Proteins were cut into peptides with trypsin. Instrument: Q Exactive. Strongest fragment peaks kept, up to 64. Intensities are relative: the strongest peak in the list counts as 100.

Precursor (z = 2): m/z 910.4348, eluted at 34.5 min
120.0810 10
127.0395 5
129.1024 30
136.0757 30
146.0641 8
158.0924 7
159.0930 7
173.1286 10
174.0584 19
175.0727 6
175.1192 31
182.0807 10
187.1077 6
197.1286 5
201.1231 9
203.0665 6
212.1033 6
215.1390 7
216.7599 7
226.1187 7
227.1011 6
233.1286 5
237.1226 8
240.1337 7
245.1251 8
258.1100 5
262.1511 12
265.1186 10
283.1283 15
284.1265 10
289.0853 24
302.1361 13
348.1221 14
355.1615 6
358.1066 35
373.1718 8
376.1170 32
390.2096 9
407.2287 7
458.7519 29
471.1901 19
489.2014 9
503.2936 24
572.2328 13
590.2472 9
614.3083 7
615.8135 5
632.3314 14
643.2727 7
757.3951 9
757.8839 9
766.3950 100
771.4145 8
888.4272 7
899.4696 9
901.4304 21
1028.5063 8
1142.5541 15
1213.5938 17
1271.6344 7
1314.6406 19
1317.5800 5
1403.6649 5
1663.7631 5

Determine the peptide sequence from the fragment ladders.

The precursor appears at m/z 910.4348 with charge 2+; its neutral mass is 1818.855 Da.

y ladder as read from the C-terminus, with water plus a proton (19.018) as the base:
y1 175.1192: +156.1014 = R
y2 262.1511: +87.0319 = S
y3 390.2096: +128.0585 = Q
y4 503.2936: +113.0840 = L/I
y5 632.3314: +129.0378 = E
Gap from the last y ion to MH+: 1187.53 = a gap that this step does not resolve

Series: b; read from: N-terminus; start: a proton (1.007):
b1 174.0584: +173.0511 = M with the terminal +42.01
b2 289.0853: +115.0269 = D
b3 376.1170: +87.0317 = S
b4 489.2014: +113.0844 = L/I
b5 590.2472: +101.0458 = T
b? 1317.5800: +727.3328 = a gap that this step does not resolve

b 590.2472 plus y 632.3314 differs from the neutral mass plus two protons by 598.29 = a gap that this step does not resolve

Together the steps give (ac)-MDSLT<gap 598.29>ELQSR, with each open stretch written as its mass. Leu and Ile weigh the same, so both are written L.

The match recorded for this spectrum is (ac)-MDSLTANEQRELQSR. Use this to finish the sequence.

Gap 598.29 -> ANEQR (598.282)
Calculated mass 1818.853 Da; observed 1818.855 Da.

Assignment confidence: 99%
Fragment matches: {"y13++": 766.3950, "b3-H2O": 358.1066, "b3": 376.1170, "y1": 175.1192, "y7++": 458.7519, "b2": 289.0853, "y4": 503.2936, "parent-H2O++": 901.4304, "b1": 174.0584, "y11-NH3": 1314.6406, "b4-H2O": 471.1901, "y10-NH3": 1213.5938, "y9-NH3": 1142.5541, "y5": 632.3314, "a3": 348.1221, "b5-H2O": 572.2328, "y2": 262.1511, "int(SL-CO)": 173.1286, "y7-NH3": 899.4696, "b5": 590.2472, "b4": 489.2014, "int(SL)": 201.1231, "y13-NH3++": 757.8839, "y3": 390.2096, "y13-H2O++": 757.3951, "y6-NH3": 771.4145, "y8-NH3": 1028.5063, "y2-NH3": 245.1251, "a1": 146.0641, "b6-H2O": 643.2727, "int(LT)": 215.1390, "y1-NH3": 158.0924, "int(DS-CO)": 175.0727, "int(DS)": 203.0665, "y10++": 615.8135, "int(LT-H2O)": 197.1286, "b11": 1317.5800, "int(EQ)": 258.1100}